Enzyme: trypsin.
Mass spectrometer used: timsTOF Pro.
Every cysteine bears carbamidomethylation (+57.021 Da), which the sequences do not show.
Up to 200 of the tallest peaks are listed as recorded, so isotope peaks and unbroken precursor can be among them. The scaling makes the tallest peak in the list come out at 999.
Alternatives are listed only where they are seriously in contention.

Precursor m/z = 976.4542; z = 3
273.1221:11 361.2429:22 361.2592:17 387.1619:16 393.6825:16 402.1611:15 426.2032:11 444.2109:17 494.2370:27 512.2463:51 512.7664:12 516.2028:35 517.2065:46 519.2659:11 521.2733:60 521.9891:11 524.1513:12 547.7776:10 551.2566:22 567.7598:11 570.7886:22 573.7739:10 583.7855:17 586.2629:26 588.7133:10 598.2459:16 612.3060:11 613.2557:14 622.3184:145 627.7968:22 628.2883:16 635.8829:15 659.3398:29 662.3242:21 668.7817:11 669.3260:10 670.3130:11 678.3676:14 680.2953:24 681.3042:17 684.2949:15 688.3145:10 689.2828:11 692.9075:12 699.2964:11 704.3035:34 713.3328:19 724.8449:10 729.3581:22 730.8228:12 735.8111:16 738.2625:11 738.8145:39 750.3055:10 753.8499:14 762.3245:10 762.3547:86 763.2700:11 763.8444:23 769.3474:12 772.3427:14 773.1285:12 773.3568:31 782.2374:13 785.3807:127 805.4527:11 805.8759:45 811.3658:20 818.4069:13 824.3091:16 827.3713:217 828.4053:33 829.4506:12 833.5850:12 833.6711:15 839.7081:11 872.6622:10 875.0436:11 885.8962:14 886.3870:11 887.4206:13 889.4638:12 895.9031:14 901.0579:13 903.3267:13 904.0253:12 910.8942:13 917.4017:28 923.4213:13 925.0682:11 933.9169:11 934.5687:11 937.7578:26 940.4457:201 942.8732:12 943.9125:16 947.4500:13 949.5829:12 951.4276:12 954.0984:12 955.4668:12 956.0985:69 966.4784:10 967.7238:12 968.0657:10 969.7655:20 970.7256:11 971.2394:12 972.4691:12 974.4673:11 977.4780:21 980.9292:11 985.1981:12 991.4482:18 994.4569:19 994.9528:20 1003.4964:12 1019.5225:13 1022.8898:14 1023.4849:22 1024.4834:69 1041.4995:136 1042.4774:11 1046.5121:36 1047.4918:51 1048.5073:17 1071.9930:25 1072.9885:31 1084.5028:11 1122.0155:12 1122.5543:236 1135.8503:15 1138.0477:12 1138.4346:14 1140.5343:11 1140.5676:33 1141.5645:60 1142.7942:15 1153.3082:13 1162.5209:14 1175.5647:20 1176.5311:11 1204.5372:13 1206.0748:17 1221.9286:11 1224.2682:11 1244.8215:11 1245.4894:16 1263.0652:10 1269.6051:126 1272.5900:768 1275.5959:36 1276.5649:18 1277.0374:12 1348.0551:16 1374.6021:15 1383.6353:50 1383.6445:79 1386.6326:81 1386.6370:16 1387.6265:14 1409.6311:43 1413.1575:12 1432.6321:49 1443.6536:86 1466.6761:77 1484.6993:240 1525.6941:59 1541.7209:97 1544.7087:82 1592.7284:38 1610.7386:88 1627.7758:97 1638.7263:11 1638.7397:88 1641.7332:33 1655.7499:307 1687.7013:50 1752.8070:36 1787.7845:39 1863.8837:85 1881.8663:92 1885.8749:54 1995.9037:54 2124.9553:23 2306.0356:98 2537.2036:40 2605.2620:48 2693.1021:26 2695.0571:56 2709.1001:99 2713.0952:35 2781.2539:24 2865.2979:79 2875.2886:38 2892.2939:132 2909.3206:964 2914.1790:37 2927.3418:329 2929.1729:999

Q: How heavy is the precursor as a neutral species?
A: Result 2926.341 Da; calc: (m/z − 1.00728) × 3.

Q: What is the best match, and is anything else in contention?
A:
1) NHELGEFITVENTGNPENFYTCTLK: firm, 99%

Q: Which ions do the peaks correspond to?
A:
361.24  y3
387.16  internal NTGN
402.16  internal ENTG
444.21  internal TVEN
494.24  b4
512.25  b9-18(2+)
521.27  y4
551.26  b5
570.79  b10(2+)
622.32  y5
627.80  y10-18(2+)
628.29  y10-17(2+)
680.30  b6
681.30  b6 isotope
713.33  y12-18(2+)
762.35  b14-18(2+)
763.84  y13-18(2+)
785.38  y6
827.37  b7
885.90  y15-17(2+)
923.42  b8-17
940.45  b8
994.46  y17(2+)
994.95  y17(2+) isotope
1023.48  b9-18
1024.48  b9-17
1041.50  b9
1042.48  y18-17(2+)
1046.51  y8
1071.99  b19(2+)
1122.55  b10-18
1140.57  b10
1269.61  b11
1272.59  y10
1383.64  b12
1386.63  y11
1387.63  y11 isotope
1443.65  y12
1466.68  b13-18
1484.70  b13
1541.72  b14
1544.71  y13
1627.78  a15
1638.74  b15-17
1641.73  y14-17
1655.75  b15
1752.81  b16
1787.78  y15
1863.88  b17-18
1881.87  b17
1995.90  b18
2124.96  b19-18
2306.04  b20
2781.25  b24
2927.34  parent